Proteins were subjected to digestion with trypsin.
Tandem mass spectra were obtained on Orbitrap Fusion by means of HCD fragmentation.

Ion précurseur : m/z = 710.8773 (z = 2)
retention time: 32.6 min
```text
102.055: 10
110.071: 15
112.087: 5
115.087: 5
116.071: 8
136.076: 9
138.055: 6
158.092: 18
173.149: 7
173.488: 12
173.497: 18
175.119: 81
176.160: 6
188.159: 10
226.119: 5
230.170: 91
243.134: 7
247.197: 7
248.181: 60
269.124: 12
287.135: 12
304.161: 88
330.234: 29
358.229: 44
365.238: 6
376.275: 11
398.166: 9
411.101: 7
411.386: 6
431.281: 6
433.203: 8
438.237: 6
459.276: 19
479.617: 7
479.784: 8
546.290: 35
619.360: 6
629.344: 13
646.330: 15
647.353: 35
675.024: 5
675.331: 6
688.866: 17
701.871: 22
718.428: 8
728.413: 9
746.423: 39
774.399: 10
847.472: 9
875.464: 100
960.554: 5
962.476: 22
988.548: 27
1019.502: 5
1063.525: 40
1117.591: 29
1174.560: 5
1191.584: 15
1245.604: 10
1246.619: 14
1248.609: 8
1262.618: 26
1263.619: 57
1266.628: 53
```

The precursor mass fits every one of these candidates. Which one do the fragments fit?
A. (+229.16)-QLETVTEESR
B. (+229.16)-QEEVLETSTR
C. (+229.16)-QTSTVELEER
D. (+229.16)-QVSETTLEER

The answer is C.

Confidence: confident
Peak identities:
- immonium E, 102.055
- immonium R-NH3, 112.087
- y1-NH3+, 158.092
- y1+, 175.119
- tag ion, 230.170
- internal-EL, 243.134
- y2-NH3+, 287.135
- y2+, 304.161
- a1+, 330.234
- b1+, 358.229
- a2+, 431.281
- y3+, 433.203
- b2+, 459.276
- y4+, 546.290
- a4+, 619.360
- b4-H2O+, 629.344
- b4+, 647.353
- y5+, 675.331
- p-H2O++, 701.871
- a5+, 718.428
- b5-H2O+, 728.413
- b5+, 746.423
- y6+, 774.399
- a6+, 847.472
- b6+, 875.464
- a7+, 960.554
- y8+, 962.476
- b7+, 988.548
- y9+, 1063.525
- b8+, 1117.591